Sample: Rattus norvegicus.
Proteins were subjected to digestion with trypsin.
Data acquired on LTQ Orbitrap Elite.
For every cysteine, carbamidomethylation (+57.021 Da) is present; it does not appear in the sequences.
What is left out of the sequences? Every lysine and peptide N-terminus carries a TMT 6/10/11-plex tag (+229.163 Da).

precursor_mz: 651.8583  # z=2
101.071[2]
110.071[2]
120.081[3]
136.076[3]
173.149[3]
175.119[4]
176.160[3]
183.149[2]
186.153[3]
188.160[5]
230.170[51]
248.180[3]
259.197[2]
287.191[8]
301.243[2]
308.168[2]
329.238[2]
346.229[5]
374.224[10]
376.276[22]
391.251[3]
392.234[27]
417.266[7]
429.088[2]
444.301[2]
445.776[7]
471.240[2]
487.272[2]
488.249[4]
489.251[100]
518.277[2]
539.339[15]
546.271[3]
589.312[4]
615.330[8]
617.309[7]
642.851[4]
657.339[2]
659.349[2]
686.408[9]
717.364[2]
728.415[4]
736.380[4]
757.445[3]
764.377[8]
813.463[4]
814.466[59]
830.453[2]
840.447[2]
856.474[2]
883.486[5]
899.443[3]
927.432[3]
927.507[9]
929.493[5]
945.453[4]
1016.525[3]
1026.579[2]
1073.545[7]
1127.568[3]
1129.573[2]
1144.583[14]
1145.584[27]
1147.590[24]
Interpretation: GSN[+0.9840]GAFYK 99%
Modifications: deamidation on N3; Mass error: -0.1 ppm; Cleavages seen: 7 of 7; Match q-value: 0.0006; Precursor neutral mass: 1301.702 Da; Residues whose order the peaks leave open: none
Matched peaks: {"120.081": "Imm-F", "136.076": "Imm-Y", "230.170": "tag ion", "259.197": "a1", "287.191": "b1", "346.229": "a2", "374.224": "b2", "376.276": "y1", "471.240": "b3-H2O", "489.251": "b3", "518.277": "a4", "539.339": "y2", "546.271": "b4", "589.312": "a5", "617.309": "b5", "642.851": "prec-H2O 2+", "686.408": "y3", "736.380": "a6", "757.445": "y4", "764.377": "b6", "814.466": "y5", "899.443": "a7", "927.432": "b7", "929.493": "y6", "1016.525": "y7"}